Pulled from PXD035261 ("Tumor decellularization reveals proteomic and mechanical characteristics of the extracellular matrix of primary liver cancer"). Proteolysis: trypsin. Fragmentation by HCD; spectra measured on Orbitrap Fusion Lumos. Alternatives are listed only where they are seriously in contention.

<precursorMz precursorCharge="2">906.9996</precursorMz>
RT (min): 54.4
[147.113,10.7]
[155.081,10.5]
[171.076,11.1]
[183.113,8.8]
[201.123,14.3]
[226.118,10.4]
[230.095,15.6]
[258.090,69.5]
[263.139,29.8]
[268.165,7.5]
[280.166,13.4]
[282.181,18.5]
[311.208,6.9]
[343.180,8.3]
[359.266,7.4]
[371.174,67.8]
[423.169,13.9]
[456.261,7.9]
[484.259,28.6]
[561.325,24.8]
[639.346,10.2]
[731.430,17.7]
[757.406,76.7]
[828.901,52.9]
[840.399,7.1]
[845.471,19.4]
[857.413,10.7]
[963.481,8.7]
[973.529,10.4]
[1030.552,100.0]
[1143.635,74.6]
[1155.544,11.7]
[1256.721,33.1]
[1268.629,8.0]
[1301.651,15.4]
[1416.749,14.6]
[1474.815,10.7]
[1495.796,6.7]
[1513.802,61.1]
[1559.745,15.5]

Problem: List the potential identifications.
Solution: LSVPC[+57.0215]ILGQNGISDLVK - 99%

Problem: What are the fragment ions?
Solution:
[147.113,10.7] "y1"
[155.081,10.5] "unknown"
[171.076,11.1] "unknown"
[183.113,8.8] "b2-H2O"
[201.123,14.3] "b2"
[226.118,10.4] "unknown"
[230.095,15.6] "int PC[+57.0215]-CO"
[258.090,69.5] "int PC[+57.0215]"
[263.139,29.8] "unknown"
[268.165,7.5] "unknown"
[280.166,13.4] "unknown"
[282.181,18.5] "b3-H2O"
[311.208,6.9] "unknown"
[343.180,8.3] "unknown"
[359.266,7.4] "y3"
[371.174,67.8] "int PC[+57.0215]I"
[423.169,13.9] "unknown"
[456.261,7.9] "unknown"
[484.259,28.6] "int PC[+57.0215]IL"
[561.325,24.8] "y5"
[639.346,10.2] "unknown"
[731.430,17.7] "y7"
[757.406,76.7] "y14²⁺"
[828.901,52.9] "unknown"
[840.399,7.1] "unknown"
[845.471,19.4] "y8"
[857.413,10.7] "unknown"
[963.481,8.7] "unknown"
[973.529,10.4] "y9"
[1030.552,100.0] "y10"
[1143.635,74.6] "y11"
[1155.544,11.7] "unknown"
[1256.721,33.1] "y12"
[1268.629,8.0] "unknown"
[1301.651,15.4] "unknown"
[1416.749,14.6] "y13"
[1474.815,10.7] "unknown"
[1495.796,6.7] "y14-H2O"
[1513.802,61.1] "y14"
[1559.745,15.5] "unknown"